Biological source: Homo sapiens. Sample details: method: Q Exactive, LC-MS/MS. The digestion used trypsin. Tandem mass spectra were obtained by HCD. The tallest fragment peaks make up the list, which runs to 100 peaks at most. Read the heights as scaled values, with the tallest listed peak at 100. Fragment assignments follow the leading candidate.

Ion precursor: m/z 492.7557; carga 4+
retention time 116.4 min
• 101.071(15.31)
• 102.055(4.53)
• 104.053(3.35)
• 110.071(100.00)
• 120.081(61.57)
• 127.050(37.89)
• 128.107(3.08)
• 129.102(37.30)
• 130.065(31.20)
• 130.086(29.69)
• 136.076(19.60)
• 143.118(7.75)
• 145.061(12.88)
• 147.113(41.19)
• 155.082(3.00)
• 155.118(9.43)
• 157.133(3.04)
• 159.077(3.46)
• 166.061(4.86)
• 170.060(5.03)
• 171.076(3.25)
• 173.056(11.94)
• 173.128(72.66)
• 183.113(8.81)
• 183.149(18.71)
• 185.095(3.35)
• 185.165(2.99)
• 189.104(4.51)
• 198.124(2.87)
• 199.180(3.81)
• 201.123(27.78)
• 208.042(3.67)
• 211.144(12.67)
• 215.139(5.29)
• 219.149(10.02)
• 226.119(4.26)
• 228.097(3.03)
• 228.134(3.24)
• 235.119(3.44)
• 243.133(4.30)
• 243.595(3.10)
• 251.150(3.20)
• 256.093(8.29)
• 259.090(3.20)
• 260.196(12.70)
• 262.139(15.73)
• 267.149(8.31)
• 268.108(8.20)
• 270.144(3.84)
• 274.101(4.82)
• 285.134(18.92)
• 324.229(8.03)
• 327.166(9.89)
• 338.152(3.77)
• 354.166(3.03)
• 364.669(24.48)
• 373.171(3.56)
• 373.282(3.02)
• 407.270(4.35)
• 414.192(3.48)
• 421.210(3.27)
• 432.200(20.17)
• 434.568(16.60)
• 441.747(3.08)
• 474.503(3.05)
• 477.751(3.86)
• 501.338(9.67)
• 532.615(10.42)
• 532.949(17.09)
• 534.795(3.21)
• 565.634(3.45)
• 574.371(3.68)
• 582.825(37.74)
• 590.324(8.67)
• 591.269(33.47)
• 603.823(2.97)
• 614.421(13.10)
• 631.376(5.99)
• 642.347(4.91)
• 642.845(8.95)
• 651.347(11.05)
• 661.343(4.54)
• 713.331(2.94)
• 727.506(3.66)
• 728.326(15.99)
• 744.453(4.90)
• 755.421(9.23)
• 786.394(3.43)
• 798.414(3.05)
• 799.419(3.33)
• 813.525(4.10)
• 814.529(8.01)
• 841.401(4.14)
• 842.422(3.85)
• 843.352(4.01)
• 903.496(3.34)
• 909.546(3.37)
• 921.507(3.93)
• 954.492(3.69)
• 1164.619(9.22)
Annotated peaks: 147.11 y1 +K; 262.14 y2 +N(deam); 591.27 y6; 728.33 y7 +H; 364.67 y7++; 841.40 y8 +I; 421.21 y8++; 954.49 y9 +L; 477.75 y9++; 1164.62 y11 +PL; 582.83 y11++; 651.35 y12++ +H; 434.57 y12+++; 798.41 y14++ +FF; 532.62 y14+++; 565.63 y15+++ +V; 173.06 b2 +GD; 274.10 b3 +T; 373.17 b4 +V; 129.10 y1-H2O; 130.09 y1-NH3; 642.35 y12-H2O++; 642.85 y12-NH3++; 256.09 b3-H2O; 145.06 a2; 173.13 internal-TV-CO; 183.11 internal-TV-H2O; 183.15 internal-PL-CO; 201.12 internal-TV; 211.14 internal-PL; 235.12 internal-HP; 251.15 internal-IH; 285.13 internal-FH; 324.23 internal-PLL; 432.20 internal-FFH; 574.37 internal-PLLIH; 101.07 imm(Q); 110.07 imm(H); 120.08 imm(F); 532.95 y14+++ isotope
Proposed peptide: GDTVFFHPLLIHGSGQN(deam)K, probability 0.98
Mods: deamidation on N17
Formula: C90H134N24O26
Error: +1.8 ppm
Intensity explained: 67%
Source protein: Phytanoyl-CoA dioxygenase, peroxisomal (PHYH, O14832)
Taxon: Homo sapiens
Precursor neutral mass: 1966.994 Da